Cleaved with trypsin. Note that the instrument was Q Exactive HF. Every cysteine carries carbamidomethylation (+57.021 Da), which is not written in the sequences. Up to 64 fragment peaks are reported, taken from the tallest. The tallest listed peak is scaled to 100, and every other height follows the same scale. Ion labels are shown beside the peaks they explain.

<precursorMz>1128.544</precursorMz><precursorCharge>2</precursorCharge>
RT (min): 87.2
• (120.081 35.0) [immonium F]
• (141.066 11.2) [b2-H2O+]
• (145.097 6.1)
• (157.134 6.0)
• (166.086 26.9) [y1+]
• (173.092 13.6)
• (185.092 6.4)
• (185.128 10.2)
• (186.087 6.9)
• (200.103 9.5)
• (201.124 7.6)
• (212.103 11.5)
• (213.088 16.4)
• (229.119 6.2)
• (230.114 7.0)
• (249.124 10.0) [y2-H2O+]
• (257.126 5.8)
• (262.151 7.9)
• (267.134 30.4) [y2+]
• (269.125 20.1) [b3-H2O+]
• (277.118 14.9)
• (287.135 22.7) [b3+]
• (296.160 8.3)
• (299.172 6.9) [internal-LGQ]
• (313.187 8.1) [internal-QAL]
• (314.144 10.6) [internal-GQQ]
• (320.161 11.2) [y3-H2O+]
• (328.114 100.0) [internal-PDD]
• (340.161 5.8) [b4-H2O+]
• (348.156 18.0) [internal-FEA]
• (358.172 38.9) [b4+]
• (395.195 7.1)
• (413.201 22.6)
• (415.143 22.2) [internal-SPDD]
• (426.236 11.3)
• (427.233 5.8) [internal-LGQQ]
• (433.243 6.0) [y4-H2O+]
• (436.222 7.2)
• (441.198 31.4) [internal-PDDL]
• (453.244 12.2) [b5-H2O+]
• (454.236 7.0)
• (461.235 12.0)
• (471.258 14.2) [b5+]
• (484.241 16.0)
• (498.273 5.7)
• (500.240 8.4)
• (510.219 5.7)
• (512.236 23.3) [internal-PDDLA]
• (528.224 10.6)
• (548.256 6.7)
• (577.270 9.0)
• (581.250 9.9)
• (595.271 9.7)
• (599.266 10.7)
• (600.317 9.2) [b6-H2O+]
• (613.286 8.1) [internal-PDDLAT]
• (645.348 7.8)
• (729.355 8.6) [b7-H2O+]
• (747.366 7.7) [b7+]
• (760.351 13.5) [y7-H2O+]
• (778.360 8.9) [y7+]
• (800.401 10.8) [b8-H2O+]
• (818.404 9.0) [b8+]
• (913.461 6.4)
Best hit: GTQALFEALGQQFSPDDLATF (confidence 90%)
Elemental formula: C102H150N24O34; Cleavages seen: 8 of 20; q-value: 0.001; Peptide ends: one end was not made by the enzyme